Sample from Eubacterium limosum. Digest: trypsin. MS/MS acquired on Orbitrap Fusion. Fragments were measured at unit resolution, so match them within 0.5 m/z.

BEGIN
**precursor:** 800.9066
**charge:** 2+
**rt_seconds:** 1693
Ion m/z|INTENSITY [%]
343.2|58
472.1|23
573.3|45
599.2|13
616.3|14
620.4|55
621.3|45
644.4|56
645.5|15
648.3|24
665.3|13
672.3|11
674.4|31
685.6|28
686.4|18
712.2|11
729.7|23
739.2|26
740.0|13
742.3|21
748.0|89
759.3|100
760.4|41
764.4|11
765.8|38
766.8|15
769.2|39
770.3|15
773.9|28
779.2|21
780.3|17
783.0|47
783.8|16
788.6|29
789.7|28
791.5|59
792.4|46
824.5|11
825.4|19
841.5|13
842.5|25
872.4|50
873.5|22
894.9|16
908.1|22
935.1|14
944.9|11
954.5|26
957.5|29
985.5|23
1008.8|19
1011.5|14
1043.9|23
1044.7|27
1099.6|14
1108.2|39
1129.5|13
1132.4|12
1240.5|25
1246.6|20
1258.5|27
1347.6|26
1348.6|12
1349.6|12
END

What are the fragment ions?
343.2 → y3+ +PAR
472.1 → y4+ +E
573.3 → y5+ +T
644.4 → y6+ +A
759.3 → y7+ +D
872.4 → y8+ +I
985.5 → y9+ +L
1132.4 → y10+ +M[Oxidation]
1246.6 → y11+ +N
1347.6 → y12+ +T
674.4 → y12++
616.3 → b6+
842.5 → b8+ +LI
957.5 → b9+ +D
1129.5 → b11+ +AT
1258.5 → b12+ +E
742.3 → y7-NH3+
599.2 → b6-NH3+
712.2 → b7-NH3+
824.5 → b8-H2O+
825.4 → b8-NH3+
1011.5 → b10-NH3+
1240.5 → b12-H2O+
791.5 → prec-H2O++
645.5 → y6+ isotope
760.4 → y7+ isotope
873.5 → y8+ isotope
1348.6 → y12+ isotope

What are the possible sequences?
GPVTNM[Oxidation]LIDATEPAR
How sure: 0.99

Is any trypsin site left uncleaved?
Zero missed sites.

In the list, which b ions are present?
b6, b8, b9, b11 and b12.